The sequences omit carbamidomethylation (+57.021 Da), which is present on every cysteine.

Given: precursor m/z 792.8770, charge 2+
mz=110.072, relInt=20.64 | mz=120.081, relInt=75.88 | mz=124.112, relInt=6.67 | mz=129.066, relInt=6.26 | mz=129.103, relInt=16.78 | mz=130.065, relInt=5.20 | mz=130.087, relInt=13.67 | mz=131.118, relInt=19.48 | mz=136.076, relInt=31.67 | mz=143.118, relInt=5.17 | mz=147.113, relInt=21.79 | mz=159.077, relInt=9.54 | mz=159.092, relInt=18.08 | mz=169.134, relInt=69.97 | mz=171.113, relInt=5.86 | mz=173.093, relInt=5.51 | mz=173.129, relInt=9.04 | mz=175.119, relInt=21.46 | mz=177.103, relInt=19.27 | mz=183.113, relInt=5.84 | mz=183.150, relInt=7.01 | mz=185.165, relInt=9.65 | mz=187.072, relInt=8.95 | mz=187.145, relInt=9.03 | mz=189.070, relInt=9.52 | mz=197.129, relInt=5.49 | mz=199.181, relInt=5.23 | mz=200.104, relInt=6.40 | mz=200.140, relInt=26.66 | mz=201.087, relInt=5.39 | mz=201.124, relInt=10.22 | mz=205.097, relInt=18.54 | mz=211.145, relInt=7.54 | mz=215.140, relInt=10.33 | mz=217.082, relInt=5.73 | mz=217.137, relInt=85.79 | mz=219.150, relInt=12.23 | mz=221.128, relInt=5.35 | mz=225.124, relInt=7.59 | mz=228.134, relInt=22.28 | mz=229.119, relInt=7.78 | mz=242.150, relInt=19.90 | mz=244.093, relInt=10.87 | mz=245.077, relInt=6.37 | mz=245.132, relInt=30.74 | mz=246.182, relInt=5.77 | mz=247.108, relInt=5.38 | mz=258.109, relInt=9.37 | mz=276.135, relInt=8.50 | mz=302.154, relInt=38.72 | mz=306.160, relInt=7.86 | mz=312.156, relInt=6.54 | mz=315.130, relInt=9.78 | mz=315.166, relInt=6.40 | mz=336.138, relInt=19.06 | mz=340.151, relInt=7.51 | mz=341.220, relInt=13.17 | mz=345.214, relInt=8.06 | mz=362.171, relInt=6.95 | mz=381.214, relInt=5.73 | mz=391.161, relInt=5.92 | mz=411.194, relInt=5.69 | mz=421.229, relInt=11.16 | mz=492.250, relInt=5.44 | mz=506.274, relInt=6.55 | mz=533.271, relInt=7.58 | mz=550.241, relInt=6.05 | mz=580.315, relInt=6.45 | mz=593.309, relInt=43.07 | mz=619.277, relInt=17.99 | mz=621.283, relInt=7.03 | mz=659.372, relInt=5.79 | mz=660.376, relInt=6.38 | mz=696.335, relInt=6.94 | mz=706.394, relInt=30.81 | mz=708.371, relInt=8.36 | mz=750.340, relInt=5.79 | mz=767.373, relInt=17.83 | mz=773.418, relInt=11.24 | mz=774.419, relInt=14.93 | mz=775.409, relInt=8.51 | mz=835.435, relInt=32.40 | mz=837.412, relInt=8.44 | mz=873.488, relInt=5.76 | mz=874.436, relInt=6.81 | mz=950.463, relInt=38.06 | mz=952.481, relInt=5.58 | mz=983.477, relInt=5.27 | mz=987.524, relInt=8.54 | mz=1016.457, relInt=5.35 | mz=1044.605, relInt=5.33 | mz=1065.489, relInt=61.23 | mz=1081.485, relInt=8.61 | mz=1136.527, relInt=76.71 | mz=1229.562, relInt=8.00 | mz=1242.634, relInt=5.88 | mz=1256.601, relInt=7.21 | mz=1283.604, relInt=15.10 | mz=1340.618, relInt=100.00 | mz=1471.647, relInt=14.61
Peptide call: IMGFADDEISSIMR
Match probability: 99%
Modifications: none
Formula: C67H109N17O23S2
Explained intensity: 51%
Observed mass: 1583.739 Da
Order taken from the database: S11-I12
Marked peaks: 120.08 is F immonium | 173.13 is int IS-CO | 175.12 is y1 | 177.10 is int GF-CO | 183.11 is int IS-H2O | 189.07 is int MG | 201.12 is int IS | 205.10 is int GF | 217.08 is int DE-CO | 217.14 is a2 | 245.08 is int DE | 245.13 is b2 | 276.14 is int GFA | 302.15 is b3 | 306.16 is y2 | 336.14 is int MGF | 391.16 is int GFAD | 506.27 is y4 | 593.31 is y5 | 706.39 is y6 | 835.44 is y7 | 950.46 is y8 | 1065.49 is y9 | 1136.53 is y10 | 1283.60 is y11 | 1340.62 is y12 | 1471.65 is y13
Further peaks fit a co-eluting peptide: DAGAQTFNINIFDEEGAAQYAK/3 at m/z 791.71, with 147.11 is y1 | 187.07 is b2 | 244.09 is b3 | 315.13 is b4 | 381.21 is y3 | 708.37 is y7 | 837.41 is y8 | 1081.49 is y10

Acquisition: Proteolytic enzyme: trypsin. Dissociation method: HCD.